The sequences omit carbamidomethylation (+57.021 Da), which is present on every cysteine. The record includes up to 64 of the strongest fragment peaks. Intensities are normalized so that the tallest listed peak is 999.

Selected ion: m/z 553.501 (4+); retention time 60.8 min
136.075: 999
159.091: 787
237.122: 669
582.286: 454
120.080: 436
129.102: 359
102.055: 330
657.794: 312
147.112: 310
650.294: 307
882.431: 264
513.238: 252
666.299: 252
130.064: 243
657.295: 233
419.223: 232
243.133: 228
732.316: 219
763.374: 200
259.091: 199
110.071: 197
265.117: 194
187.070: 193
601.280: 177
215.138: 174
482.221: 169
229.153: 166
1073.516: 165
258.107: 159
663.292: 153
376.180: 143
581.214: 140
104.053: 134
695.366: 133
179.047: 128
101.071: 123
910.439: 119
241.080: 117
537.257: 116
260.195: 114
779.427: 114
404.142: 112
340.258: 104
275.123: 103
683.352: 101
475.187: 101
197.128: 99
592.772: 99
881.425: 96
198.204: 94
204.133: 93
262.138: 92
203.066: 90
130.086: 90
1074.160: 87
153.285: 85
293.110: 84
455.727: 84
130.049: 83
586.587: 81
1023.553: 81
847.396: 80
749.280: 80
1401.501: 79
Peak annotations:
y1	147.112
y2	262.138
y3	376.180
y4	513.238
y5	650.294
y6	763.374
y7	910.439
y7++	455.727
y8	1073.516
y8++	537.257
y10++	666.299
b2	265.117
b5	581.214
y1-H2O	129.102
y1-NH3	130.086
y9-H2O++	592.772
y10-H2O++	657.295
y10-NH3++	657.794
b6-H2O	749.280
a2	237.122
internal SD	203.066
internal LE-CO	215.138
internal EE-H2O	241.080
internal LE	243.133
internal EE	259.091
internal HH	275.123
internal EY	293.110
immonium E	102.055
immonium H	110.071
immonium F	120.080
immonium Y	136.075
immonium W	159.091
Proposed sequence: TYSDNWLEEYFLHHNDK
Chance of being right: 99%
Modified residues: none
Formula: C101H135N25O32
Calculated mass: 2209.9705 Da
Share of listed intensity explained: 64%
Cleavages seen: 11 of 16
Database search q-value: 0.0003
Source protein: Riboflavin-binding protein-like (LOC116308411, A0A6P8J4S3)
Position in protein: 27-43
Observed mass: 2209.975 Da
Order not shown by the fragments: T1-Y2, S3-N5, W6-L7

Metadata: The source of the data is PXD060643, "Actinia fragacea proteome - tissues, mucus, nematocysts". Sample source (organism): Actinia fragacea. Experimental condition: extract: SDT buffer protein extract, trypsin digest. The peptides result from digestion with trypsin. Instrument for these spectra: Q Exactive HF.